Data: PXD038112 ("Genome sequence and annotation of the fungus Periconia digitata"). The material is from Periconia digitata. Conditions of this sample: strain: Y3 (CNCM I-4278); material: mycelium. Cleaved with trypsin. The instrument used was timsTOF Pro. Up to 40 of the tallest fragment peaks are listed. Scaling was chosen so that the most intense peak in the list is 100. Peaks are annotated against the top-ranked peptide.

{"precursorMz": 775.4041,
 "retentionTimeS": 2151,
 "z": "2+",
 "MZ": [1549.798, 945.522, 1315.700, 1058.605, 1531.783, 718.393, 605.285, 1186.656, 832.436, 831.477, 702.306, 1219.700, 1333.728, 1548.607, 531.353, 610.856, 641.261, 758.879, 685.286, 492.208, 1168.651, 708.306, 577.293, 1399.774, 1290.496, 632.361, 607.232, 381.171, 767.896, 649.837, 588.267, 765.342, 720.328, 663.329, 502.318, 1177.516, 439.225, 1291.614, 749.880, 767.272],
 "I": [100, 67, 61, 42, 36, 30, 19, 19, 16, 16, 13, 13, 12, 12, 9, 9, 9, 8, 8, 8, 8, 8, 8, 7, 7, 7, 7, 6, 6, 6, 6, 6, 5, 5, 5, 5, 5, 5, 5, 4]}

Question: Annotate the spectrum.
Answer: 502.32: y4+, 718.39: y6+ +SE, 831.48: y7+ +L, 945.52: y8+ +N, 1058.61: y9+ +L, 1186.66: y10+ +Q, 1315.70: y11+ +E, 492.21: b4+, 605.29: b5+ +L, 1177.52: b10+, 1168.65: y10-H2O+, 649.84: y11-NH3++, 588.27: b5-NH3+, 702.31: b6-NH3+, 577.29: a5+, 1549.80: precursor+

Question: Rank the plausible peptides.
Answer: SFEQLNLSEELLK
Match confidence: near certain, 99%

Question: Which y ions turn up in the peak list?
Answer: y4, y6, y7, y8, y9, y10 and y11.